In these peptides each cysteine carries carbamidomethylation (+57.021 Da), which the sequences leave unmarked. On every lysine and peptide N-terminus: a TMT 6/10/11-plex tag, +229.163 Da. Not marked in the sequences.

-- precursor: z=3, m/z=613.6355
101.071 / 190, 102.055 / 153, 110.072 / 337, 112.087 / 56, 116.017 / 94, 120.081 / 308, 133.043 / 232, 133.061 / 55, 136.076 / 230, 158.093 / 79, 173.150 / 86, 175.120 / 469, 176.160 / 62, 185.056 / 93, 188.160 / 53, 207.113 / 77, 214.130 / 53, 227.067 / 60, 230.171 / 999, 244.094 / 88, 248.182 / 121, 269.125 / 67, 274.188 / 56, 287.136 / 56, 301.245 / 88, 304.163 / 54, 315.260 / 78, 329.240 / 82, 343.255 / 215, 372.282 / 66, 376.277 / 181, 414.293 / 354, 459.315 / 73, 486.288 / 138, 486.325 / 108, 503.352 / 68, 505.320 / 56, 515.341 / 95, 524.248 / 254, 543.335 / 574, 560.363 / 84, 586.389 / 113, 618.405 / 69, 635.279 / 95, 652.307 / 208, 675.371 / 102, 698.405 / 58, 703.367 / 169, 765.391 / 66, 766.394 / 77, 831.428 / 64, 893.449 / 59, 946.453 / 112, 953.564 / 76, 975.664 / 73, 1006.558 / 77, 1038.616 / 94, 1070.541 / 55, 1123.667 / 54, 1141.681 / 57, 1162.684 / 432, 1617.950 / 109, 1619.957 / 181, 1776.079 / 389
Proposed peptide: LAECQDQLQGYER
Match probability: 0.99
PTMs: only the fixed ones | Molecular formula: C74[13C]4H124N21[15N]O27S | Monoisotopic mass: 1837.8832 Da | Precursor mass error: +0.8 ppm | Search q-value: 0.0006 | Species: Homo sapiens | Order not shown by the fragments: G10-Y11
Peak annotations: [(175.12, "y1"), (304.16, "y2"), (524.25, "y4"), (652.31, "y5"), (765.39, "y6"), (893.45, "y7"), (343.26, "b1"), (414.29, "b2"), (543.34, "b3"), (703.37, "b4"), (831.43, "b5"), (946.45, "b6"), (158.09, "y1-NH3"), (287.14, "y2-NH3"), (635.28, "y5-NH3"), (315.26, "a1"), (515.34, "a3"), (675.37, "a4"), (101.07, "imm Q"), (102.06, "imm E"), (112.09, "imm R-NH3"), (133.04, "imm C(cam)"), (136.08, "imm Y"), (230.17, "whole tag")]

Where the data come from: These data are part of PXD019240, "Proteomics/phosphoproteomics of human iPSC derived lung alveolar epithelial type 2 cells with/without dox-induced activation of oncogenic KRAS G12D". This one is from Homo sapiens. The sample: strain: iPSC line with NKX2-1 GFP and SFTPC tdTomato reporters; material: iPSC-derived alveolar epithelial type 2 cells; genotype: doxycycline-inducible KRAS G12D in AAVS1; extract: whole proteome; tmt mix: doxycycline vs vehicle. Peptides were produced with trypsin as the protease. Spectra from Q Exactive HF-X. Peaks come from MaxQuant's processed lists, in which most multiply charged fragments are given as 1+.